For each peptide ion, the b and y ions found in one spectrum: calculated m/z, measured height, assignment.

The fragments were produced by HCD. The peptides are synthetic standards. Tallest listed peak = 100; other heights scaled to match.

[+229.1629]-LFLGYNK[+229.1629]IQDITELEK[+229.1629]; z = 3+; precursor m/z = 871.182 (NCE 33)
343.254 60 b1
376.276 50 y1
490.323 41 b2
505.318 22 y2
603.407 25 b3
618.402 29 y3
647.900 34 b7++
660.428 15 b4
704.442 25 b8++
747.445 16 y4
768.471 17 b9++
823.492 9 b5
825.985 100 b10++
838.006 6 y10++
848.493 36 y5
882.527 17 b11++
895.027 9 y11++
933.050 11 b12++
937.534 11 b6
961.577 47 y6
976.559 7 y12++
997.572 16 b13++
1005.070 23 y13++
1054.114 5 b14++
1061.612 13 y14++
1076.604 17 y7
1118.635 10 b15++
1135.146 27 y15++
1204.662 24 y8
1294.792 4 b7
1317.746 11 y9
1407.876 4 b8
1650.962 4 b10

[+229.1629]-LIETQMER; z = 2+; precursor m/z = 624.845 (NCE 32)
175.119 100 y1
304.162 6 y2
343.254 63 b1
435.202 5 y3
456.338 31 b2
563.261 4 y4
585.381 55 b3
664.308 48 y5
686.429 25 b4
793.351 33 y6
814.487 67 b5
906.435 76 y7
945.528 34 b6
1074.570 57 b7

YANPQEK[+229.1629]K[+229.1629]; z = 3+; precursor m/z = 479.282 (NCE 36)
235.108 19 b2
349.151 2 b3
367.270 13 y2++
376.276 17 y1
431.792 27 y3++
495.821 27 y4++
544.347 100 y5++
601.369 20 y6++
636.887 10 y7++

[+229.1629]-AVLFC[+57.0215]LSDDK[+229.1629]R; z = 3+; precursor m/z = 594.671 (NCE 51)
175.119 45 y1
266.692 24 y2++
301.207 95 b1
324.206 4 y3++
400.276 100 b2
513.360 62 b3
532.377 20 y2
647.404 4 y3
660.428 12 b4
820.459 2 b5
849.463 1 y5

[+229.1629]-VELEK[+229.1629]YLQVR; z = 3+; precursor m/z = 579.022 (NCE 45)
175.119 100 y1
258.169 1 y4++
274.187 12 y2
329.239 29 b1
402.246 10 y3
458.281 51 b2
515.330 28 y4
518.329 8 y6++
529.337 70 b5++
571.365 24 b3
582.851 3 y7++
610.868 34 b6++
639.393 8 y8++
667.410 11 b7++
678.393 15 y5
700.408 30 b4
703.914 8 y9++
731.440 5 b8++
780.974 5 b9++
1057.666 1 b5
1164.694 3 y7
1277.778 3 y8
1406.820 7 y9

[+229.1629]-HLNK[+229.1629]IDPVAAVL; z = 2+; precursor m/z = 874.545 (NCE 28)
231.170 1 y2
367.229 4 b1
480.313 2 b2
569.366 8 y6
590.366 100 b6++
638.893 2 b7++
688.427 21 b8++
723.945 27 b9++
759.464 61 b10++
808.998 63 b11++
1064.698 1 b5
1179.725 9 b6
1381.862 1 y11

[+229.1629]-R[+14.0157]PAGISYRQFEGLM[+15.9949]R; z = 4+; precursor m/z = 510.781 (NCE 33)
175.119 2 y1
382.231 2 b8+++
413.261 1 b6++
494.793 100 b7++
516.954 2 b11+++
535.961 2 b12+++
573.656 2 b13+++